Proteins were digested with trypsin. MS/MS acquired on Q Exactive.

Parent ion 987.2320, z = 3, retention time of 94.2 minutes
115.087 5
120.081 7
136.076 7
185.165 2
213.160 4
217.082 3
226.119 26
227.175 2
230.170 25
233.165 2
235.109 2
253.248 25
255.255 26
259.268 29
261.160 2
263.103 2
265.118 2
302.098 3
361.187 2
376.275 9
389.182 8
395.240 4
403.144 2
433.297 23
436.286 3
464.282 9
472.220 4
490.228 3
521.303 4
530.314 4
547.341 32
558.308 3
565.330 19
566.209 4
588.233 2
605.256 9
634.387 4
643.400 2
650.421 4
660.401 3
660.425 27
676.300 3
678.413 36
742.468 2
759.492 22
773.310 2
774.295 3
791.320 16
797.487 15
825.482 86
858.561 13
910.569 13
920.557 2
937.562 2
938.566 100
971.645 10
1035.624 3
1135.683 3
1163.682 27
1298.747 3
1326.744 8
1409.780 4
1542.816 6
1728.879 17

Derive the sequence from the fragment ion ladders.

The uncharged mass of the precursor at m/z 987.2320 (3+) is 2958.674 Da.

Start at 19.018 (water plus a proton) and follow the y series from the C-terminus:
y1 376.275: +357.257 = K(+229.16)
y2 433.297: +57.022 = G
y3 547.341: +114.044 = N
y4 660.425: +113.084 = L/I
y5 759.492: +99.067 = V
y6 858.561: +99.069 = V
y7 971.645: +113.084 = L/I
Taking the last y ion from MH+ leaves 1988.04 = residues not identified by this step

Stepping through the b ions from the N-terminus, beginning from a proton (1.007):
b2 464.282: +463.275 = a gap that fits A + Y, or F + S, or H + P, after taking off the terminal +229.16 (order open)
b3 565.330: +101.048 = T
b4 678.413: +113.083 = L/I
b5 825.482: +147.069 = F
b6 938.566: +113.084 = L/I
b7 1035.624: +97.058 = P
b8 1163.682: +128.058 = Q
b9 1326.744: +163.062 = Y
b11 1542.816: +216.072 = a gap that fits D + T, or E + S (order open)
b ion 1728.879: +186.063 = a gap that fits W, or A + D, or E + G (order open)

Between the cleavages of b 1728.879 and y 971.645, by the precursor mass: 260.16 = a gap that fits F + L/I (order open)

Together the steps give [gap 463.275]TLFLPQY[gap 216.072][gap 186.063][gap 260.16]LVVLNGK[TMT6plex], with each open stretch written as its mass. L stands for leucine or isoleucine, which have the same mass.

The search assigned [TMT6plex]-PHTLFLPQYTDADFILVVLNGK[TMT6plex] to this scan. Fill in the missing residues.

The gap of 463.275 is [TMT6plex]-PH, calculated 463.275.
The gap of 216.072 is TD, calculated 216.075.
The gap of 186.063 is AD, calculated 186.064.
The gap of 260.16 is FI, calculated 260.152.
Whole peptide: calculated 2958.662 Da, measured 2958.674.

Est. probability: 0.99
Interpreted peaks:
ion	m/z
y1	376.275
y2	433.297
y3	547.341
y4	660.425
y5	759.492
y6	858.561
y7	971.645
b2	464.282
b3	565.330
b4	678.413
b5	825.482
b6	938.566
b7	1035.624
b8	1163.682
b9	1326.744
b11	1542.816
b13	1728.879
y3-NH3	530.314
y4-NH3	643.400
y5-NH3	742.468
b4-H2O	660.401
b6-H2O	920.557
b10-H2O	1409.780
a2	436.286
a4	650.421
a5	797.487
a6	910.569
a8	1135.683
a9	1298.747
int. LV-CO	185.165
int. LV	213.160
int. TD	217.082
int. PQ	226.119
int. IL	227.175
int. LF-CO	233.165
int. DF-CO	235.109
int. LF	261.160
int. DF	263.103
int. YT	265.118
int. DAD	302.098
int. PQY	389.182
int. TDAD	403.144
int. PQYT	490.228
int. PQYTD	605.256
immonium F	120.081
immonium Y	136.076
tag ion	230.170